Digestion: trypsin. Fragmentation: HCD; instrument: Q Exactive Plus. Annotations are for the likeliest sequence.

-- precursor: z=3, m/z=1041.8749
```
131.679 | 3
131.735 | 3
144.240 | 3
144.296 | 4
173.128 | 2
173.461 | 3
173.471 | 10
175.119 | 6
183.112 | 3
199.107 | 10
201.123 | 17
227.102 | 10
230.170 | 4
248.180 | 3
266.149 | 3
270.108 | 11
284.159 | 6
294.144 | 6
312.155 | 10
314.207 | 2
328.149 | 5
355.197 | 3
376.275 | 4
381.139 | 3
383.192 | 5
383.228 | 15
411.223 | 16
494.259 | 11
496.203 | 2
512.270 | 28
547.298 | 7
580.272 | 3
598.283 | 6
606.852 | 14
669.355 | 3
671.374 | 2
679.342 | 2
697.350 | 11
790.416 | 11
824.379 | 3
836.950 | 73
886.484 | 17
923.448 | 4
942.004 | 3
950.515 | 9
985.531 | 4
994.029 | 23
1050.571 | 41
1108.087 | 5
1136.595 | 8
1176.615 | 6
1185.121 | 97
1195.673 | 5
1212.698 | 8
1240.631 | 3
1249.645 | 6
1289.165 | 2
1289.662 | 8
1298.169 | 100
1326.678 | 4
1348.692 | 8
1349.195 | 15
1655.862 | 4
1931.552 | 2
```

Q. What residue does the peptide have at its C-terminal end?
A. Arginine, written R.

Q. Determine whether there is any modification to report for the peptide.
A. No.

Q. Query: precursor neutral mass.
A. (m/z − 1.00728) × 3 = 3122.603 Da.

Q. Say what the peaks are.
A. 175.119 y1 +R | 547.298 y4 +PQF | 1212.698 y9 | 606.852 y9(2+) | 671.374 y10(2+) +E | 836.950 y13(2+) +PYA | 886.484 y14(2+) +V | 950.515 y15(2+) +Q | 994.029 y16(2+) +S | 1050.571 y17(2+) +L | 1108.087 y18(2+) +D | 1136.595 y19(2+) +G | 1185.121 y20(2+) +P | 1249.645 y21(2+) +E | 1298.169 y22(2+) +P | 1348.692 y23(2+) +T | 1289.165 b23(2+) | 985.531 y7-17 | 1195.673 y9-17 | 1655.862 y13-17 | 942.004 y15-17(2+) | 1176.615 y20-17(2+) | 1240.631 y21-18(2+) | 1289.662 y22-17(2+) | 312.155 b3-17 | 411.223 b4-17 | 512.270 b5-17 | 173.128 SI-28 internal | 183.112 SI-18 internal | 199.107 TP internal | 201.123 SI internal | 227.102 PE internal | 270.108 PGD internal | 314.207 IVT internal | 328.149 TPE internal | 383.192 PGDL internal | 496.203 PEPGD internal | 598.283 PGDLSQ internal | 1349.195 y23(2+) iso1

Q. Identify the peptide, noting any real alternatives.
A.
1. QSIVTPEPGDLSQVPYAEPLWLRPQFR - 99%

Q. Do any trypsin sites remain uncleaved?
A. No missed sites.

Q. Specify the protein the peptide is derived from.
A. Acyl-CoA dehydrogenase-like protein (CTHT_0063350, G0SED4, Chaetomium thermophilum), residues 88 to 114.